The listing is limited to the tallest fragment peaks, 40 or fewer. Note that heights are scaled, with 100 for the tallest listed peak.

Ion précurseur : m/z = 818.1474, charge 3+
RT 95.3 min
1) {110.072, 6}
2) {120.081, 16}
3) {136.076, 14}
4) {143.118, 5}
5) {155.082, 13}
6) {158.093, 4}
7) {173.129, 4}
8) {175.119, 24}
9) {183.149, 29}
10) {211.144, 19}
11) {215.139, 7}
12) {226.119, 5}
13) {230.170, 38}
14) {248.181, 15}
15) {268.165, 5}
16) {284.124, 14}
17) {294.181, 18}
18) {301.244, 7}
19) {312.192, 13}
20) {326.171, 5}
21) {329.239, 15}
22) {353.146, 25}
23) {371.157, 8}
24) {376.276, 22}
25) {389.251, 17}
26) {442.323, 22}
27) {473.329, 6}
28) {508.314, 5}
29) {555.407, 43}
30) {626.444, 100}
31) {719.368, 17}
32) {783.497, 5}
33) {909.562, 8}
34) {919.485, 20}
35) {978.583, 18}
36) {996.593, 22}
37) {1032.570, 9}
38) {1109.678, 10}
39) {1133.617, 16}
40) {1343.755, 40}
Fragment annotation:
internal-PG	155.08
y1-NH3	158.09
y1	175.12
internal-IP-CO	183.15
internal-IP	211.14
internal-LT	215.14
internal-APG	226.12
tag ion	230.17
internal-PGE	284.12
internal-PLT-H2O	294.18
a1	301.24
internal-PLT	312.19
b1	329.24
internal-PGES	371.16
y3	389.25
b2	442.32
b3	555.41
b4	626.44
y6	719.37
b7	909.56
y8	919.49
b8-H2O	978.58
b8	996.59
y9	1032.57
b9	1109.68
y10	1133.62
y12	1343.76
Matches:
#1 [+229.1629]-VLLAPGESIPLTLTVSQDLTR [0.99]
PTMs: a TMT 6/10/11-plex tag on the N-terminus | Monoisotopic mass: 2451.4151 Da | Error: +2.1 ppm | Bond coverage: 13 of 20 | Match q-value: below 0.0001 | Protein match: SLH domain-containing protein (sek0027, Q8GMR4) | Residues: 258-278 | Order taken from the database: P5-E7, P10-L11, T14-V15, S16-D18, L19-T20

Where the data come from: Taxon: Synechococcus elongatus PCC 7942 = FACHB-805. Recorded for this sample: strain: PCC 7942. Proteolysis was carried out with trypsin. Instrument | Q Exactive HF.